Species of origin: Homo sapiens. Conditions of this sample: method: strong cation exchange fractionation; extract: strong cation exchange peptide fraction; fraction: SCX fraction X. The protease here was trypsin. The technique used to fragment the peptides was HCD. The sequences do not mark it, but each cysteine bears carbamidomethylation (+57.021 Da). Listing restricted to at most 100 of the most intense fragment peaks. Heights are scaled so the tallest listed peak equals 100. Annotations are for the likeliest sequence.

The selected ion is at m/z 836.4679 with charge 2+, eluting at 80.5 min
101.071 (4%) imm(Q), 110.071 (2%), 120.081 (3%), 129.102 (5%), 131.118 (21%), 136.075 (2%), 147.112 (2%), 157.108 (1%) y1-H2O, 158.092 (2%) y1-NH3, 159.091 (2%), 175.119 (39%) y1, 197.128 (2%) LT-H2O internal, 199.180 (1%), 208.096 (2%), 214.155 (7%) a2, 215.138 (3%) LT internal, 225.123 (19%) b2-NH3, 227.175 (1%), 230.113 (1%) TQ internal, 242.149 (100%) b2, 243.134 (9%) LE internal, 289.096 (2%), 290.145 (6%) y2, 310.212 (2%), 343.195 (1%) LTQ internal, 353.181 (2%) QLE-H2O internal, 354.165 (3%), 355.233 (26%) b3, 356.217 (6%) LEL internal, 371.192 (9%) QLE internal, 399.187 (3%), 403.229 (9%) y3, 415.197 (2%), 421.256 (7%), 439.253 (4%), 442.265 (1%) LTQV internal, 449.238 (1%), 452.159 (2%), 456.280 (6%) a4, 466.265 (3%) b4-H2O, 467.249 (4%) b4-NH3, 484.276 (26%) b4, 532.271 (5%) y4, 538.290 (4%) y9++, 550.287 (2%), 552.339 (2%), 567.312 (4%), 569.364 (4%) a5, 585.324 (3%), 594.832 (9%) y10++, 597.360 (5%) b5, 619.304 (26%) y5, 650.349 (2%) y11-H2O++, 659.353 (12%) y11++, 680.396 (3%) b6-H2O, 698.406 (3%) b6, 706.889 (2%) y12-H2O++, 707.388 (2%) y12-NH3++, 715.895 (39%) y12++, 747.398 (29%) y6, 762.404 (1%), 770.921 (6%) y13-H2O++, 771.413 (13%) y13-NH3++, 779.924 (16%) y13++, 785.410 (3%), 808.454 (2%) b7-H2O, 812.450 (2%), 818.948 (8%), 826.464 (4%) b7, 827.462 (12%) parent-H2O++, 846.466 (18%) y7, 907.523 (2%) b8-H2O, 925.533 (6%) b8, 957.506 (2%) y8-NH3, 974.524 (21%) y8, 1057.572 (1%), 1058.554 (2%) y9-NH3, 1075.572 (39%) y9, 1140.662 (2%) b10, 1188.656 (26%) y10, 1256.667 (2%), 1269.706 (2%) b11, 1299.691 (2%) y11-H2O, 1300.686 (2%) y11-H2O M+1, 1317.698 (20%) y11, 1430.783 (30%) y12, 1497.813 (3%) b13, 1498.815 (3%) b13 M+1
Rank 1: IQLELTQVKSEIDR
Match confidence: 0.99
Modified residues: none
Elemental formula: C72H126N20O25
Error: +0.6 ppm
Share of listed intensity explained: 87%
Measured neutral mass: 1670.921 Da